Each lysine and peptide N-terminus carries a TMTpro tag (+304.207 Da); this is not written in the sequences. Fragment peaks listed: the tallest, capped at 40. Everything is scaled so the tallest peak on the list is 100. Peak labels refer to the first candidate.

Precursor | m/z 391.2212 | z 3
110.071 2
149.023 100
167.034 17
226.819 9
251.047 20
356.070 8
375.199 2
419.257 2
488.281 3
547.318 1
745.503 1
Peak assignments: imm. H 110.071, y3 375.199, b1 419.257, y4 488.281, b2 547.318
Call: NQHLAER - 90%
Modifications: only the fixed ones
Error: -1.1 ppm
Explained intensity: 6%
Cleavages seen: 4 of 6
Observed mass: 1170.642 Da
Stretches of unproven order: A5-R7

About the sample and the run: Peptides were produced with trypsin as the protease. The instrument used was Orbitrap Fusion Lumos.